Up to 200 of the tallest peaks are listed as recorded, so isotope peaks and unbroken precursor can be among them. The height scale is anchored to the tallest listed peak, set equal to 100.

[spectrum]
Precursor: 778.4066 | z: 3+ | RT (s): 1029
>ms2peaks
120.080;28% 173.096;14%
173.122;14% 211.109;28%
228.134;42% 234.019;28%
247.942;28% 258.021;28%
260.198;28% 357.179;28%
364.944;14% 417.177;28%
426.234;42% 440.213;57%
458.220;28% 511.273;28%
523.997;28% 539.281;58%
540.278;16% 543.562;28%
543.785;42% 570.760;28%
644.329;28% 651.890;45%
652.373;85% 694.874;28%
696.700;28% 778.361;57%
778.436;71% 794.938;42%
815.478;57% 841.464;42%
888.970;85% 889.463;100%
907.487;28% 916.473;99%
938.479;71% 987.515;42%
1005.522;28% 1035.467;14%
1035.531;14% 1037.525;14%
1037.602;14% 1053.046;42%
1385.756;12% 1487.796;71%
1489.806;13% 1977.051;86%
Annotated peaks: imm(F) (120.08), b(2)-H2O (211.11), b(3) (357.18), int(PFGD) (417.18), b(4)-H2O (440.21), b(5)-H2O (539.28), b(6) (644.33), y(15)^2 (794.94), y(8) (815.48), y(17)^2 (888.97), y(14) (1487.80), y(19) (1977.05)
Ranking:
- (+42.01)-SVQTVSTTPFGDQKPGTSGLRK: very likely, 90%
Mods: acetylation on the N-terminus; Molecular formula: C100H165N29O35; Error: -1.8 ppm; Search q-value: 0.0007; Measured neutral mass: 2332.198 Da

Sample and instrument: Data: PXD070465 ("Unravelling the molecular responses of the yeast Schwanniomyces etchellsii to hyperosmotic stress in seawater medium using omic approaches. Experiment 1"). Sample conditions: organism: Schwanniomyces etchellsii; strain: CECT 11406; material: yeast cells. Enzymatic digestion was performed using trypsin. For these measurements the instrument was TripleTOF 6600+.